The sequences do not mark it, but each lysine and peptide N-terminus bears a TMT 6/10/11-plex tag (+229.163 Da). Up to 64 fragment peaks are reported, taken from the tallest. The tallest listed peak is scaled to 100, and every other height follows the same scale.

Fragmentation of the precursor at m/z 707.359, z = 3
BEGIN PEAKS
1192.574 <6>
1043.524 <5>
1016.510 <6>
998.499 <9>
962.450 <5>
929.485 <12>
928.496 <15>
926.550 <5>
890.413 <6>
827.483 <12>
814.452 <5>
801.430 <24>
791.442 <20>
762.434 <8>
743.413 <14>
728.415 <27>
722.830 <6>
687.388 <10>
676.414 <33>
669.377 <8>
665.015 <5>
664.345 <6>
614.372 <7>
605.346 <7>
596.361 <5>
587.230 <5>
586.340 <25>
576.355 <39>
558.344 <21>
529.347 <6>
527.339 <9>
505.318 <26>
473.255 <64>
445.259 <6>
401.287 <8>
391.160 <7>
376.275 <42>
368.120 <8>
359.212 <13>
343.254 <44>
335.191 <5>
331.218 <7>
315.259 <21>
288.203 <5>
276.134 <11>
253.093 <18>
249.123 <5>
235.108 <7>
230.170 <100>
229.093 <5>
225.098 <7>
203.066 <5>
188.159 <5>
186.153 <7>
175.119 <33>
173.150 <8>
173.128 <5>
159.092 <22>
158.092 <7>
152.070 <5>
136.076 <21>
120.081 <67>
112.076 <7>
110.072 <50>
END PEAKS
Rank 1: ENITNFEDHDFQILR, probability 0.99
Formula: C91[13C]4H143N24[15N]O30
Monoisotopic mass: 2119.0537 Da
Matched intensity: 58%
Bond coverage: 13 of 14
Protein's organism: Pisum sativum
Precursor neutral mass: 2119.055 Da
Order not fixed by the main ion series: F6-E7
Fragment ions: 230.170 cleaved tag; 120.081 immonium F; 473.255 b2; 110.072 immonium H; 175.119 y1; 676.414 y5; 586.340 b3; 801.430 b5; 558.344 a3; 791.442 y6; 253.093 internal-DH; 928.496 y7; 359.212 b1; 276.134 internal-FQ; 687.388 b4; 669.377 b4-H2O; 401.287 y3; 368.120 internal-DHD; 331.218 a1; 391.160 internal-NFE; 225.098 internal-DH-CO; 158.092 y1-NH3; 722.830 b10(2+); 1192.574 b8; 445.259 a2; 529.347 y4; 288.203 y2; 1043.524 y8

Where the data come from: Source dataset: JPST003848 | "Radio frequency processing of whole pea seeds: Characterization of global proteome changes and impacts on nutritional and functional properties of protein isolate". Organism: Lathyrus oleraceus subsp. oleraceus. Experimental condition: material: seed protein isolate. The sample was digested using trypsin. Instrument used: Q Exactive. Fragmentation used: HCD.